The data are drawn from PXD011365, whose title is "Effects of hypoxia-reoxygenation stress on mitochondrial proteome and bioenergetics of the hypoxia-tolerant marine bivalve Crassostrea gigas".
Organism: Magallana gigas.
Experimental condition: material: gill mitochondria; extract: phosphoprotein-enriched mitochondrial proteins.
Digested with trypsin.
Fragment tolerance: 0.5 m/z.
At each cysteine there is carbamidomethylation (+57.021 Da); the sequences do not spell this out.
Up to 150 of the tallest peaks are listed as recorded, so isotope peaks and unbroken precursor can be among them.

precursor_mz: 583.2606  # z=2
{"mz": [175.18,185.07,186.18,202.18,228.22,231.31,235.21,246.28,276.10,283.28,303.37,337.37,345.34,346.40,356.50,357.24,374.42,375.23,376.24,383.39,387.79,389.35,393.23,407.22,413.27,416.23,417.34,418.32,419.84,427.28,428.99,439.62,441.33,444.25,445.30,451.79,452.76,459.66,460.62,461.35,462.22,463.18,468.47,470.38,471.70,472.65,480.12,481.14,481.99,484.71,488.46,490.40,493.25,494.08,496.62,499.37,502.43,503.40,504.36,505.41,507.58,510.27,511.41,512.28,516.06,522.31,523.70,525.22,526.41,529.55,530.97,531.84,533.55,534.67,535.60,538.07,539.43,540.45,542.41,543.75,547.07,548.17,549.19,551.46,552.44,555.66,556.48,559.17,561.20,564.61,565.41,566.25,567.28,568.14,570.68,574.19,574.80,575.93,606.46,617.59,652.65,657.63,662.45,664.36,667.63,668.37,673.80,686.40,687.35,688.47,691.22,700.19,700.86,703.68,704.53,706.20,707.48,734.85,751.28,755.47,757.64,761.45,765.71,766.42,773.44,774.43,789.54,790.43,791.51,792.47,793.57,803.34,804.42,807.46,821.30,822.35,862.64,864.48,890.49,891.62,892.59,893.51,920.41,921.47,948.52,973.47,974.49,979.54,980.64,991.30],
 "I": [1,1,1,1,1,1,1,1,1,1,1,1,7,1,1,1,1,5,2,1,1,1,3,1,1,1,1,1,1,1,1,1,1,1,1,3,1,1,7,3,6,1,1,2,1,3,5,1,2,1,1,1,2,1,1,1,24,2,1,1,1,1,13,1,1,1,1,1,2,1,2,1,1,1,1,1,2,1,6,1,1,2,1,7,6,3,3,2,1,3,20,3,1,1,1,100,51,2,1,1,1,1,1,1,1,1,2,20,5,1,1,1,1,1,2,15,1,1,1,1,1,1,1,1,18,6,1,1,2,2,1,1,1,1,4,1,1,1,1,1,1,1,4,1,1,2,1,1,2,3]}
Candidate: SGTM[Oxidation]SPEDGLR (0.99)
Chemical formula: C45H76N14O20S; Monoisotopic mass: 1164.5081 Da; Mass error: -1.2 ppm; Explained intensity: 52%; Backbone bonds with an ion: 7 of 10; Observed mass: 1164.507 Da
Peak labels: [(574.19, "precursor-H2O++"), (502.43, "y9-H2O++"), (686.40, "y6"), (773.44, "y7"), (706.20, "b7"), (511.41, "y9++"), (345.34, "y3"), (774.43, "y7 13C"), (462.22, "b5-H2O"), (687.35, "y6 13C"), (375.23, "b4-H2O"), (480.12, "b5"), (920.41, "y8"), (821.30, "b8"), (393.23, "b4"), (991.30, "b10"), (973.47, "b10-H2O"), (974.49, "b10-H2O 13C"), (822.35, "b8 13C"), (481.14, "b5 13C"), (921.47, "y8 13C"), (463.18, "b5-H2O 13C")]